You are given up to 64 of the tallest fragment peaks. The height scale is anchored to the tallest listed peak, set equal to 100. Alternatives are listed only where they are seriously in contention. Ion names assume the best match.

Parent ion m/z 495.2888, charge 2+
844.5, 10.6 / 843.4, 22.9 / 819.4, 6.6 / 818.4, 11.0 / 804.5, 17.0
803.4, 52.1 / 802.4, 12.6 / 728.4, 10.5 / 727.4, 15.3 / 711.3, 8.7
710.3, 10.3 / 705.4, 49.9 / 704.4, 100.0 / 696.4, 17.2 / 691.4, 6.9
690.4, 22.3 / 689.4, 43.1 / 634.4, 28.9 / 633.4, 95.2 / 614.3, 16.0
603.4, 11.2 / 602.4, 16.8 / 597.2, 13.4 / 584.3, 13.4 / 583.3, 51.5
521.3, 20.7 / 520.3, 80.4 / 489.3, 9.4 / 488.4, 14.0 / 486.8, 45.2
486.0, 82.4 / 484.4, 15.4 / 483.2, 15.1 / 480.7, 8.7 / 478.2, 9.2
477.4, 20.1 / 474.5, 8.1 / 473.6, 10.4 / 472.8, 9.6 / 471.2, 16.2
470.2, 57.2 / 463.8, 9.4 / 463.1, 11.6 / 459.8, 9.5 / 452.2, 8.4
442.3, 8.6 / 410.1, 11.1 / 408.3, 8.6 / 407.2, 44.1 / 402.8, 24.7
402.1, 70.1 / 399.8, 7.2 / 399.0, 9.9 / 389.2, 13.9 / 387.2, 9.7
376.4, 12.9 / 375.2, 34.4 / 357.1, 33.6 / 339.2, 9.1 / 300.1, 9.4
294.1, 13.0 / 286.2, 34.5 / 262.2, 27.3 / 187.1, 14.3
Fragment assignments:
m/z 294.1: y2
m/z 407.2: y3
m/z 520.3: y4
m/z 633.4: y5
m/z 704.4: y6
m/z 803.4: y7
m/z 459.8: y8++
m/z 187.1: b2
m/z 286.2: b3
m/z 357.1: b4
m/z 470.2: b5
m/z 583.3: b6
m/z 696.4: b7
m/z 843.4: b8
m/z 389.2: y3-H2O
m/z 339.2: b4-H2O
m/z 452.2: b5-H2O
m/z 486.0: parent-H2O++
m/z 408.3: y3 13C
m/z 471.2: b5 13C
m/z 521.3: y4 13C
m/z 584.3: b6 13C
m/z 634.4: y5 13C
m/z 705.4: y6 13C
m/z 804.5: y7 13C
m/z 844.5: b8 13C
Likeliest peptide: ADVALLIM(ox)K [0.99]
Modifications: oxidation on M8
Formula: C44H80N10O13S
Error: +0.3 ppm
Intensity explained: 59%
Bonds covered: 8 of 8
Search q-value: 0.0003
Protein match: NAD(P)-binding domain-containing protein (KP509_10G087800, A0A8T2U710)
Species: Ceratopteris richardii
Residues whose order the peaks leave open: none

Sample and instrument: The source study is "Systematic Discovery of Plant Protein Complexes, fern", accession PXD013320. Biological source: Ceratopteris richardii. Conditions of this sample: run type: fraction series; material: frond extract; extract: native extract, size exclusion chromatography. Proteolysis was carried out with trypsin. The mass spectrometer used for acquisition was Orbitrap Fusion. Fragment masses are of low resolution, good to about 0.5 m/z.